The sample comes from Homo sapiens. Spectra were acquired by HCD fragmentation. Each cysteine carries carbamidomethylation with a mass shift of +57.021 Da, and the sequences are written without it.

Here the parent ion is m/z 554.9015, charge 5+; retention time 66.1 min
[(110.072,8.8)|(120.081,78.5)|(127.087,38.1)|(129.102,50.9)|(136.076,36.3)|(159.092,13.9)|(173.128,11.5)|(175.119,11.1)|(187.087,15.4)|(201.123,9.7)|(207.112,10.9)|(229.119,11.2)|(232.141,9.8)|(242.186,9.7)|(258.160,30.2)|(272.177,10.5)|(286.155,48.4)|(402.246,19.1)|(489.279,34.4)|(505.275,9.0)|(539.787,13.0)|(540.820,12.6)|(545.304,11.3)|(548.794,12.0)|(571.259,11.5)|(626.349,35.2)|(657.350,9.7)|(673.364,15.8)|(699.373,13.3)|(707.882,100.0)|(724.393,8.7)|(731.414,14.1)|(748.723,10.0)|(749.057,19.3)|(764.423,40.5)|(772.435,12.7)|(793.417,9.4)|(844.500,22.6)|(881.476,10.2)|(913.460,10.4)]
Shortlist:
1. VWIKPGAEQSFLYGN(+0.98)HVLKSGLGRI (probable)
Modified residues: deamidation on N15 | Chemical formula: C129H200N34O34 | Intensity explained: 57% | Protein match: 60S ribosome subunit biogenesis protein NIP7 homolog (NIP7, Q9Y221) | Stretches of unproven order: V1-W2, I3-K4, P5-E8, G14-I25
Explained peaks: imm(H) (110.072), imm(F) (120.081), imm(Y) (136.076), imm(W) (159.092), internal IK (242.186), a2 (258.160), b2 (286.155), b9++ (505.275), b10-H2O++ (539.787), b10++ (548.794), y12++ (626.349), y13-NH3++ (699.373), y13++ (707.882), y21+++ (748.723), y21+++ 13C (749.057), y14++ (764.423), b8 (881.476)